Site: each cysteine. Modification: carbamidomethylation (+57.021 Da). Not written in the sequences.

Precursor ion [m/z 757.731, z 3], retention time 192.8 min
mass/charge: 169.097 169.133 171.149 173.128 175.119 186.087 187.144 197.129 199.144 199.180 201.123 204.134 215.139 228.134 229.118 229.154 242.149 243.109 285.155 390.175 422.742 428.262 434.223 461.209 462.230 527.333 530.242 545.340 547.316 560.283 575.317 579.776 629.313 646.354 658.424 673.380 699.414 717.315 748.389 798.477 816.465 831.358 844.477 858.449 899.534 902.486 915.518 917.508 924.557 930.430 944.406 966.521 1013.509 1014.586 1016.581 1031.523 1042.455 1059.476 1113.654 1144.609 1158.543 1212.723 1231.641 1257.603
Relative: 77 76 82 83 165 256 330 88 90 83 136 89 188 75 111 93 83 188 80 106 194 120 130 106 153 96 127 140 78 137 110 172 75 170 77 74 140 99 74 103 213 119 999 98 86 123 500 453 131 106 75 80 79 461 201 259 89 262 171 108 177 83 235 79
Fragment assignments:
169.097,int(AP)
171.149,int(VV-CO)
173.128,int(SL-CO)
187.144,a2
197.129,b2-H2O
199.144,int(VV)
201.123,int(SL)
204.134,y2
215.139,b2
229.118,int(VE)
242.149,int(IQ)
243.109,int(QN)
422.742,y8++
434.223,y4
547.316,y5
717.315,b6
831.358,b7
844.477,y8
915.518,y9
930.430,b8
1014.586,y10
1042.455,b9-NH3
1059.476,b9
1113.654,y11
1158.543,b10
1212.723,y12
1257.603,b11
Ranking: {"TIQDMQNVEVVVAPSLLTEGK": 0.99}
Formula: C98H167N25O34S | Matched intensity: 51% | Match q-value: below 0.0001 | Neutral mass: 2270.171 Da | Order taken from the database: T1-I2, Q3-Q6, P14-L16, T18-E19, G20-K21
Apparently also in the isolation window: ANVSIEEEVDGLIK, charge 2, m/z 758.40; its peaks: b2 186.087, b3 285.155, y8 902.486, y9 1031.523, y10 1144.609, y11 1231.641

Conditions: Recorded for this sample: organism: Synechococcus; treatment: cyanophage infection. The digesting enzyme was trypsin. Run on Q Exactive, fragmented with HCD.